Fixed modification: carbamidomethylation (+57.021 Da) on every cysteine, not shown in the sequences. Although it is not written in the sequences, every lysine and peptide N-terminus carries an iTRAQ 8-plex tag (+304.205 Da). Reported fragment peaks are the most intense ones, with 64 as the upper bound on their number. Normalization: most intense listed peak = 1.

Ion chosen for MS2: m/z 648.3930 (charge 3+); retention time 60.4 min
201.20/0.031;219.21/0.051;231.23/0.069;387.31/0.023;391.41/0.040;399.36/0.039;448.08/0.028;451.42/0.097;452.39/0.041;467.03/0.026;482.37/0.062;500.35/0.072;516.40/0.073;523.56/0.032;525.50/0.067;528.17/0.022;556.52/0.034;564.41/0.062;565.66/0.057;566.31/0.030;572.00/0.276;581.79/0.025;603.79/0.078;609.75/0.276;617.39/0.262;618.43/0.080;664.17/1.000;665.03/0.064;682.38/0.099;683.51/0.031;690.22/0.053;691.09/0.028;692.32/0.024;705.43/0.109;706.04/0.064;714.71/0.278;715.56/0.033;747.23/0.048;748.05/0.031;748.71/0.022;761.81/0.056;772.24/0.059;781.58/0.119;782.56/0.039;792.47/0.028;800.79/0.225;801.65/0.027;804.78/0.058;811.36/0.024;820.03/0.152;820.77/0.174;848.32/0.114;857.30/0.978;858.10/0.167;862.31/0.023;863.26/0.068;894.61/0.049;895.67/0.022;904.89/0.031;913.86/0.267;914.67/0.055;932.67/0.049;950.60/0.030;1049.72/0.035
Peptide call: FTEVLKTN(deam)GLLV (high)
Chemical formula: C76[13C]14H151N19[15N]2O25; Mass error: -1.5 ppm; Cleavages seen: 8 of 11; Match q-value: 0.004
Peak annotations: b6++ 664.17; b10++ 857.30; b7++ 714.71; b11++ 913.86; y6+ 617.39; b9++ 800.79; b4+ 781.58; b10-H2O++ 848.32; b7-H2O++ 705.43; b3+ 682.38; y6+ iso1 618.43; y5+ 516.40; y2+ 231.23; b5+ 894.61; b4+ iso1 782.56; y7+ 1049.72; b3+ iso1 683.51; b5+ iso1 895.67

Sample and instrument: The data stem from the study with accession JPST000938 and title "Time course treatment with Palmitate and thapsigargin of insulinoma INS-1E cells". The biological source of the sample is Rattus rattus. Enzyme: trypsin. The instrument was LTQ Orbitrap Velos, and the fragmentation method was CID. The fragment scans are low resolution (about ±0.5 m/z).